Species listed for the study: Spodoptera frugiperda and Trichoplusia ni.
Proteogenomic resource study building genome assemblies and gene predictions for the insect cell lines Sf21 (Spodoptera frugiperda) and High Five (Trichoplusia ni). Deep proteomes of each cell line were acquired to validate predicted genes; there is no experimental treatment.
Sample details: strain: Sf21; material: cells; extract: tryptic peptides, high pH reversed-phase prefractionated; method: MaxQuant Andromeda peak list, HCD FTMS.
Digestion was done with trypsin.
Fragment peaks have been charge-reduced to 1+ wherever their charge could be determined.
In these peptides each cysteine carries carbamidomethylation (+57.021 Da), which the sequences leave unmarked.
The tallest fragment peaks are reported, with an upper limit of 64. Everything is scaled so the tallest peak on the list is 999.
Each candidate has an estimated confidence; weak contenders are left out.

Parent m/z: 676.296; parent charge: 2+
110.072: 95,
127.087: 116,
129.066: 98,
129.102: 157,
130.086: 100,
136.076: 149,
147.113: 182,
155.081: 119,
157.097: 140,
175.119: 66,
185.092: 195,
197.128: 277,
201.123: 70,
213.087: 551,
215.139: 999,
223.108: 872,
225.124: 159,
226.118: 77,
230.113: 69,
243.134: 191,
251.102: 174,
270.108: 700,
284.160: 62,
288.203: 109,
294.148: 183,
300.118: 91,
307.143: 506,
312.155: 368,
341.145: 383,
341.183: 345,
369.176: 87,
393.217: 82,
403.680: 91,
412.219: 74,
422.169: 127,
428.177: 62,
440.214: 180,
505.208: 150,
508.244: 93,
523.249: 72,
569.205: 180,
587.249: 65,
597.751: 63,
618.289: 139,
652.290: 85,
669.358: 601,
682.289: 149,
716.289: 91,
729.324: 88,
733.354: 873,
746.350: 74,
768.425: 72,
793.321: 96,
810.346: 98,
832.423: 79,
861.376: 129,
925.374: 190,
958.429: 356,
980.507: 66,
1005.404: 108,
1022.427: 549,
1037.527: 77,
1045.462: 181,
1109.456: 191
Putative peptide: EISPDQLM[+15.9949]DCK
Probability correct: 0.99
Mods: oxidation on M8; Monoisotopic mass: 1350.5796 Da; Backbone bonds with an ion: 9 of 10; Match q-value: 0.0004; Observed mass: 1350.577 Da; Order not shown by the fragments: E1-I2
Fragment assignments:
m/z 147.113: y1
m/z 307.143: y2
m/z 422.169: y3
m/z 569.205: y4
m/z 682.289: y5
m/z 810.346: y6
m/z 925.374: y7
m/z 1022.427: y8
m/z 1109.456: y9
m/z 243.134: b2
m/z 129.102: y1-H2O
m/z 130.086: y1-NH3
m/z 505.208: y4-CH4SO
m/z 618.289: y5-CH4SO
m/z 746.350: y6-CH4SO
m/z 793.321: y6-NH3
m/z 861.376: y7-CH4SO
m/z 958.429: y8-CH4SO
m/z 1005.404: y8-NH3
m/z 1045.462: y9-CH4SO
m/z 225.124: b2-H2O
m/z 312.155: b3-H2O
m/z 652.290: b6-H2O
m/z 215.139: a2
m/z 300.118: SPD internal
m/z 341.145: PDQ internal
m/z 428.177: SPDQ internal
m/z 716.289: PDQLM[+15.9949]D internal